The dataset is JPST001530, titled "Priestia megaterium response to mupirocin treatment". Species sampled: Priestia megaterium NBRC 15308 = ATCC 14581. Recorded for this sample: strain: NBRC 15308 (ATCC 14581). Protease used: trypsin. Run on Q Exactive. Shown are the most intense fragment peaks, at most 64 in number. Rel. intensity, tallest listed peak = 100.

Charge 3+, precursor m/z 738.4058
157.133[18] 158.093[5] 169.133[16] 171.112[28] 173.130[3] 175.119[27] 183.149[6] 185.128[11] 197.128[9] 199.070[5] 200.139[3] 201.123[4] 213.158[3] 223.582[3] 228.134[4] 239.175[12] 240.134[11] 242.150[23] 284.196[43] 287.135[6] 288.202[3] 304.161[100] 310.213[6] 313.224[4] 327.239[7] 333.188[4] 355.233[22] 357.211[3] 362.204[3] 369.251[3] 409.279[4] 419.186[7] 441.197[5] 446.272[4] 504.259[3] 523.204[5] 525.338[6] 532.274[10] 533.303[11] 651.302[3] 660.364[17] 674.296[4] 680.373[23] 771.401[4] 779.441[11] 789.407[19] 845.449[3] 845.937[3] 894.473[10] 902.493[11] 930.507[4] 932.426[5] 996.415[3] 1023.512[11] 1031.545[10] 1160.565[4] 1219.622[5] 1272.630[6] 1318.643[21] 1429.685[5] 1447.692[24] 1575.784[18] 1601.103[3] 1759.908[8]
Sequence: GILAVAIKEGTEEIEKLDER
Est. probability: 0.99
Alternative assignments: none
PTMs: none
Chemical formula: C96H165N25O34
Calculated monoisotopic mass: 2212.1951 Da
Mass error: +0.2 ppm
Explained intensity: 65%
Cleavages seen: 15 of 19
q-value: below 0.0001
Protein: DNA-directed RNA polymerase subunit beta' (rpoC, A0A0B6AHY8)
Location: 823-842
Taxon: Priestia megaterium
Measured neutral mass: 2212.196 Da
Residues whose order the peaks leave open: G1-I2, G10-E13
Assigned peaks: 175.119 [y1], 304.161 [y2], 419.186 [y3], 532.274 [y4], 660.364 [y5], 789.407 [y6], 902.493 [y7], 1318.643 [y11], 1447.692 [y12], 1575.784 [y13], 1759.908 [y15], 171.112 [b2], 284.196 [b3], 355.233 [b4], 525.338 [b6], 158.093 [y1-17], 287.135 [y2-17], 771.401 [y6-18], 1429.685 [y12-18], 327.239 [a4], 157.133 [internal LA-28], 185.128 [internal LA], 242.150 [internal AVA], 313.224 [internal AIK], 357.211 [internal KLD]